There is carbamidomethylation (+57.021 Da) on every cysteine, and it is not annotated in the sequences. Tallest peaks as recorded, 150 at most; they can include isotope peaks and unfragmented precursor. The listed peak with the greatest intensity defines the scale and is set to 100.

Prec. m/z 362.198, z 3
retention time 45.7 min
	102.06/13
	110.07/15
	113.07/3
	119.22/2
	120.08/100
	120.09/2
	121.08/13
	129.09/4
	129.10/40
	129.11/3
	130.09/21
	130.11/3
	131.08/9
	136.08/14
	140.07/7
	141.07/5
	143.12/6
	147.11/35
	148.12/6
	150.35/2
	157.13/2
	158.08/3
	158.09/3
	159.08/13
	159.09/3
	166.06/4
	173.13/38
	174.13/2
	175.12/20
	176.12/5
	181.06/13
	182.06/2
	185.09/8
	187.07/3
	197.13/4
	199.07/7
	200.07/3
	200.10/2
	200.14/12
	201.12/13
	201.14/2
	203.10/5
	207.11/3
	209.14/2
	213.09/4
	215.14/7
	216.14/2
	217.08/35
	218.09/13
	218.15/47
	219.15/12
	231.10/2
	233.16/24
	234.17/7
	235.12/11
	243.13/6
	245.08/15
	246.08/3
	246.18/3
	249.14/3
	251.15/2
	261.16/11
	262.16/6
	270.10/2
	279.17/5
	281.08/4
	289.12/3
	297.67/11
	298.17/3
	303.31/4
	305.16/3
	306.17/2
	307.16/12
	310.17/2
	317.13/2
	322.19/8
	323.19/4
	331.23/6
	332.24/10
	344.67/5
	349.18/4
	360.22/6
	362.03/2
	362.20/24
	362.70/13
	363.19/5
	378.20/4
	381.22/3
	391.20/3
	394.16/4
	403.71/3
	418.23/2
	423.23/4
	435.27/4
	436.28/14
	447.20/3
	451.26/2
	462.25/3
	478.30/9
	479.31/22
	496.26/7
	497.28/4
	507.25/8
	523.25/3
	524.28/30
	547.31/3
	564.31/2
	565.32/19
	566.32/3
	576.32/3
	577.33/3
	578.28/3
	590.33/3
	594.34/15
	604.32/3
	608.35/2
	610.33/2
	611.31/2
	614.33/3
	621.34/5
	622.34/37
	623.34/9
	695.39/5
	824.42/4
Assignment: FIETPHVNK
Assignment confidence: 0.99
Modifications: none | Formula: C50H77N13O14 | Explained intensity: 32% | Measured neutral mass: 1083.572 Da
Marked peaks:
102.06 → imm E
110.07 → imm H
120.08 → imm F
121.08 → imm F iso1
129.10 → y1-H2O
130.09 → y1-NH3
130.11 → y1-H2O iso1
131.08 → y2(2+)
147.11 → y1
148.12 → y1 iso1
233.16 → a2
234.17 → a2 iso1
249.14 → y4(2+)
261.16 → b2
297.67 → y5(2+)
298.17 → y5(2+) iso1
360.22 → y3
403.71 → b7-H2O(2+)
497.28 → y4
594.34 → y5
695.39 → y6
824.42 → b7

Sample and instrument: The peptides result from digestion with trypsin. How were the ions fragmented? By HCD.